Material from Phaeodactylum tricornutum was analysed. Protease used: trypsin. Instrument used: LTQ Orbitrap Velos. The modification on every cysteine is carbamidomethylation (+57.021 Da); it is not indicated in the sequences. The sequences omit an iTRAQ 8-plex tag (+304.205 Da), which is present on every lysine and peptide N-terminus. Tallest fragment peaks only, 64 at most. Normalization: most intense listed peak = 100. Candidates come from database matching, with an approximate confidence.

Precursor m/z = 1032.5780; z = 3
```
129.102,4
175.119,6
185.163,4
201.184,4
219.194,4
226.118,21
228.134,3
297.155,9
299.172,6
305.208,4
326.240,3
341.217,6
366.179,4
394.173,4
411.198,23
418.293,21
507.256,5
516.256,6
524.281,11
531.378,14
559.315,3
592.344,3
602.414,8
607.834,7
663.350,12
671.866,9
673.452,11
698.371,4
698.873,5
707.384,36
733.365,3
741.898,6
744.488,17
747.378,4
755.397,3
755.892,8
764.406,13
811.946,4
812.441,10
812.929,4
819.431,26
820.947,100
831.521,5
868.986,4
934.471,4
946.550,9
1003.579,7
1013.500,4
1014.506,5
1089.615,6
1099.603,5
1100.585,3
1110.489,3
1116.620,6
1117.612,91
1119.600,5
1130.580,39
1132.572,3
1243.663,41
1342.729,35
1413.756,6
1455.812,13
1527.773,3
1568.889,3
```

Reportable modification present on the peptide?
The answer is no.

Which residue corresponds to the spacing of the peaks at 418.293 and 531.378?
The two peaks differ by 113.085; this matches leucine or isoleucine (L/I), residue mass 113.084.

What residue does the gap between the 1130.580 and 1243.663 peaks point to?
Difference 113.083, in line with leucine or isoleucine (L/I) (residue mass 113.084).

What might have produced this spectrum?
IIAAASDGNPQANLLVIVPDGSSATIQR
Match probability: 0.99

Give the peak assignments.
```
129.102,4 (none)
175.119,6 (y1)
185.163,4 (none)
201.184,4 (none)
219.194,4 (none)
226.118,21 (internal PQ)
228.134,3 (internal NL)
297.155,9 (internal PQA)
299.172,6 (internal ANL)
305.208,4 (none)
326.240,3 (internal LLV)
341.217,6 (internal NLL)
366.179,4 (none)
394.173,4 (none)
411.198,23 (internal NPQA)
418.293,21 (b1)
507.256,5 (y10-H2O^2)
516.256,6 (y10^2)
524.281,11 (internal PQANL)
531.378,14 (b2)
559.315,3 (none)
592.344,3 (none)
602.414,8 (b3)
607.834,7 (none)
663.350,12 (y13-NH3^2)
671.866,9 (y13^2)
673.452,11 (b4)
698.371,4 (none)
698.873,5 (none)
707.384,36 (none)
733.365,3 (none)
741.898,6 (none)
744.488,17 (b5)
747.378,4 (none)
755.397,3 (none)
755.892,8 (none)
764.406,13 (none)
811.946,4 (none)
812.441,10 (none)
812.929,4 (none)
819.431,26 (y8)
820.947,100 (none)
831.521,5 (b6)
868.986,4 (y17-NH3^2)
934.471,4 (none)
946.550,9 (b7)
1003.579,7 (b8)
1013.500,4 (y10-H2O)
1014.506,5 (y10-H2O M+1)
1089.615,6 (a9)
1099.603,5 (b9-H2O)
1100.585,3 (b9-NH3)
1110.489,3 (none)
1116.620,6 (none)
1117.612,91 (b9)
1119.600,5 (none)
1130.580,39 (y11)
1132.572,3 (none)
1243.663,41 (y12)
1342.729,35 (b11)
1413.756,6 (b12)
1455.812,13 (y14)
1527.773,3 (none)
1568.889,3 (y15)
```

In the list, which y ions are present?
y1, y8, y10, y11, y12, y13, y14 and y15.

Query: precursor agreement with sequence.
Taking 1032.5716 as the calculated m/z, the error equals +6.2 ppm.

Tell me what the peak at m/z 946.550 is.
The identity of the m/z 946.550 peak is b7: the first 7 residues (IIAAASD), charge 1+.